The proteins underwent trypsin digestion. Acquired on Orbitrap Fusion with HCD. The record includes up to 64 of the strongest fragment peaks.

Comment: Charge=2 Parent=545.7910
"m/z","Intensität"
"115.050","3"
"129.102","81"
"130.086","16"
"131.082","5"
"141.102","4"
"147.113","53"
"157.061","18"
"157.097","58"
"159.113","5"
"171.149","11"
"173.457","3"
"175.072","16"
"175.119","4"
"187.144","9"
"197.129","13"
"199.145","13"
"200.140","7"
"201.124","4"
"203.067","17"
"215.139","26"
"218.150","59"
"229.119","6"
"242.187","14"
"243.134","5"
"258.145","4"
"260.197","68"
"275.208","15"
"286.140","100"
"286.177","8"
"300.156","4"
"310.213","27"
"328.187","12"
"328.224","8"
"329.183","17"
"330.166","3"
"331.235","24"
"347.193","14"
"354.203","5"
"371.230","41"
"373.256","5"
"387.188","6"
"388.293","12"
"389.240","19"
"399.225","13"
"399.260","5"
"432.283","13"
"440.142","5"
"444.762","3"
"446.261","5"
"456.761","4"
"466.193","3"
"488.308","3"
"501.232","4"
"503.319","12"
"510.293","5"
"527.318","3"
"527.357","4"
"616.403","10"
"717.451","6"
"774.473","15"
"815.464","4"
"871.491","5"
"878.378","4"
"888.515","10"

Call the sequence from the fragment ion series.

Given a precursor m/z of 545.7910 and a charge of 2+, the neutral mass equals 1089.567 Da.

The y ions, taken from the C-terminus, build up from water plus a proton (19.018):
y1 147.113: +128.095 = K
y2 275.208: +128.095 = K
y3 388.293: +113.085 = L/I
y4 503.319: +115.026 = D
y5 616.403: +113.084 = L/I
y6 717.451: +101.048 = T
y7 774.473: +57.022 = G
y8 888.515: +114.042 = N
Last y -> MH+ (whole peptide): 202.06 = a gap that could be A + M, or D + S

Result: {202.06}NGTLDLKK, incomplete where a mass is shown. L stands for leucine or isoleucine, which have the same mass.

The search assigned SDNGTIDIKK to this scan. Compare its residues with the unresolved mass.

The gap of 202.06 is SD, calculated 202.059.
Calculated mass 1089.567 Da; observed 1089.567 Da.

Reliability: secure
Assigned peaks:
| m/z | ion |
|---|---|
| 129.102 | y1-H2O |
| 147.113 | y1 |
| 203.067 | b2 |
| 130.086 | y1-NH3 |
| 175.072 | a2 |
| 275.208 | y2 |
| 774.473 | y7 |
| 388.293 | y3 |
| 503.319 | y4 |
| 888.515 | y8 |
| 616.403 | y5 |
| 717.451 | y6 |
| 871.491 | y8-NH3 |
| 444.762 | y8^2 |